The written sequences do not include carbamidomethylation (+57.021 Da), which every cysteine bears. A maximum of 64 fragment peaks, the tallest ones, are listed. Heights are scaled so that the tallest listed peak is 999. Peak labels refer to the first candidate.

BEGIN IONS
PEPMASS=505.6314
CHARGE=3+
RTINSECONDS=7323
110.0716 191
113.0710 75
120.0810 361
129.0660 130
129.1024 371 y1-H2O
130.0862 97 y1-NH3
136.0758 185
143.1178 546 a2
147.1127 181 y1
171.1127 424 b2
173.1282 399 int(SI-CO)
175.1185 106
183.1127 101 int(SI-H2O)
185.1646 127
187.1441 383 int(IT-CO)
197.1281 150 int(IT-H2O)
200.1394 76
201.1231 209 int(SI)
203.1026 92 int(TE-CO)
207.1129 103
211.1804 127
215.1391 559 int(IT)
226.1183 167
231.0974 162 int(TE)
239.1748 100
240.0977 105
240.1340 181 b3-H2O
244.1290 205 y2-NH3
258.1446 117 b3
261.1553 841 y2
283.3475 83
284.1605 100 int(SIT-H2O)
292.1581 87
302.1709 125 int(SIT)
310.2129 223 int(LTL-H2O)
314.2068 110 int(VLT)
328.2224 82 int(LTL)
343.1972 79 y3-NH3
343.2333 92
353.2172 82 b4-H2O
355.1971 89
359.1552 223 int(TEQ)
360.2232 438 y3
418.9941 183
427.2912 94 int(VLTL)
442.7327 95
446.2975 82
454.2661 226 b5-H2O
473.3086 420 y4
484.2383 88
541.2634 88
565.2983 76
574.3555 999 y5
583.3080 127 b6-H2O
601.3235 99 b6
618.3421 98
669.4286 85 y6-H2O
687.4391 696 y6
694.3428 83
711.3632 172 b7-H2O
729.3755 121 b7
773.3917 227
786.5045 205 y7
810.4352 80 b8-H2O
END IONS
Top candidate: VASITEQVLTLVNK
Posterior probability: 0.99
Not ruled out: none
PTMs: none
Calculated mass: 1513.8716 Da
Mass error: +0.5 ppm
Matched intensity: 75%
Bonds covered: 10 of 13

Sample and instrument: The biological source of the sample is Dicentrarchus labrax. Sample conditions: material: liver; time: 85 days of feeding. The digest was prepared with trypsin. MS/MS acquired on Q Exactive.